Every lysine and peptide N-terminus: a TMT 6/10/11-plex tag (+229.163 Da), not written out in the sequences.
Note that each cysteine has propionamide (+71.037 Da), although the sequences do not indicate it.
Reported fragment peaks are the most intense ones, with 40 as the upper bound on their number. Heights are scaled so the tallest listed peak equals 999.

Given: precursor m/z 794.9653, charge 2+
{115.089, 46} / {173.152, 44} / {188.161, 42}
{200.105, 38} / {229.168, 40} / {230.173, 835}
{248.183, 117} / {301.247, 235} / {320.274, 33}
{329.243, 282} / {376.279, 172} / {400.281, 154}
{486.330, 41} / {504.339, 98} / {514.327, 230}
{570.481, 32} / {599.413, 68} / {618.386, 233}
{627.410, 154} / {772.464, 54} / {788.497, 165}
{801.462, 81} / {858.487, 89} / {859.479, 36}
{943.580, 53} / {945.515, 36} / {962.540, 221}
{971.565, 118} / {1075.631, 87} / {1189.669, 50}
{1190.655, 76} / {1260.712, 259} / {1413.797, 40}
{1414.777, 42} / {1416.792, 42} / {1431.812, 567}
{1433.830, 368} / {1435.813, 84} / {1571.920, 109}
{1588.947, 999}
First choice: VANLCGINQK - very high
Mods: only the fixed ones
Chemical formula: C63[13C]8H123N17[15N]2O19S
Monoisotopic mass: 1587.9172 Da
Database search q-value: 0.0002
Annotation: 230.173 is intact tag, 301.247 is a1, 329.243 is b1, 376.279 is y1, 400.281 is b2, 486.330 is a3, 504.339 is y2, 514.327 is b3, 599.413 is a4, 618.386 is y3, 627.410 is b4, 788.497 is y5, 801.462 is b5, 858.487 is b6, 945.515 is y6-NH3, 962.540 is y6, 971.565 is b7, 1075.631 is y7, 1189.669 is y8, 1260.712 is y9, 1588.947 is prec

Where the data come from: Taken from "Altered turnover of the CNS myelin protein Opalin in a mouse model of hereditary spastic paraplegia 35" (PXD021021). Sampled organism(s): Mus musculus. Sample details: material: brain myelin; mixed conditions: wild type and FA2H knockout at 6, 13 and 17 months. The enzyme used for digestion was trypsin. MS used: LTQ Orbitrap Velos. The software merged each recognised isotope cluster into one peak at charge 1.